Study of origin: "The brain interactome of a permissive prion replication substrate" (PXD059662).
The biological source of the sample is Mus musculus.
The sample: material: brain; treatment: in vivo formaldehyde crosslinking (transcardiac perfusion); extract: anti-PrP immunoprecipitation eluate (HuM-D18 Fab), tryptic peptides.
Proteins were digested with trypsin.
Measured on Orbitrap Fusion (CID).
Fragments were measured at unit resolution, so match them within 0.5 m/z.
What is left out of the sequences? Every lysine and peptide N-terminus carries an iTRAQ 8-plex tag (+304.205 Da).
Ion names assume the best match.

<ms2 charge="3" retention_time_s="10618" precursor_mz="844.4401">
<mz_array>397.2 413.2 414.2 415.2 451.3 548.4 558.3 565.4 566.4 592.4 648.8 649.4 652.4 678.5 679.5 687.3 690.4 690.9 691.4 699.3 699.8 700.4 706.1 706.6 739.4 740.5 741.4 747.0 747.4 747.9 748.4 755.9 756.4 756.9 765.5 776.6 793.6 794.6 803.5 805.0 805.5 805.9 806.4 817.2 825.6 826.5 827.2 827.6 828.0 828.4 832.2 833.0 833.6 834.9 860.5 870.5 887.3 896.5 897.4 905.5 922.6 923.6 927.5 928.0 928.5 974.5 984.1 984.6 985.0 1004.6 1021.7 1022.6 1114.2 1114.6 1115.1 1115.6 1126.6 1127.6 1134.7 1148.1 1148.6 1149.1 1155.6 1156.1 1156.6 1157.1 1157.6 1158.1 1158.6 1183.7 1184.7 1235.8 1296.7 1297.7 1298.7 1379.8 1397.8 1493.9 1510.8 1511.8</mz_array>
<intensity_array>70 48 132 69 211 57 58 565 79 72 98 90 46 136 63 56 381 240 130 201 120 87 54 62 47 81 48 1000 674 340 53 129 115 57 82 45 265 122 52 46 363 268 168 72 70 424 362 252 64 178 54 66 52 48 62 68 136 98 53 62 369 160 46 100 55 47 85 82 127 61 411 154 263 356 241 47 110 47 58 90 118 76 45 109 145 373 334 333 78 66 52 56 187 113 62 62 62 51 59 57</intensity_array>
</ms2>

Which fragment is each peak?
451.3 y1, 565.4 y2, 678.5 y3, 793.6 y4, 922.6 y5, 1021.7 y6, 1134.7 y7, 1235.8 y8, 652.4 b3, 765.5 b4, 896.5 b5, 1126.6 b7, 1183.7 b8, 592.4 b8 2+, 1296.7 b9, 648.8 b9 2+, 1397.8 b10, 699.3 b10 2+, 1510.8 b11, 755.9 b11 2+, 805.5 b12 2+, 927.5 b14 2+, 984.1 b15 2+, 548.4 y2-NH3, 776.6 y4-NH3, 905.5 y5-NH3, 1004.6 y6-NH3, 1379.8 b10-H2O, 690.4 b10-H2O 2+, 747.0 b11-H2O 2+, 566.4 y2 13C, 679.5 y3 13C, 794.6 y4 13C, 897.4 b5 13C, 923.6 y5 13C, 1022.6 y6 13C, 1127.6 b7 13C, 1184.7 b8 13C, 1297.7 b9 13C, 1511.8 b11 13C

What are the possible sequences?
MTDIMTEGITIVEDINK (confidence 99%)

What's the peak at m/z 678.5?
What appears at m/z 678.5 is y3, namely the last 3 residues (INK), charge 1+.

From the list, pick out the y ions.
y1, y2, y3, y4, y5, y6, y7 and y8.

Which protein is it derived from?
Syntaxin-binding protein 1 (Stxbp1, O08599), residues 47 to 63.

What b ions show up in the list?
b3, b4, b5, b7, b8, b9, b10, b11, b12, b14 and b15.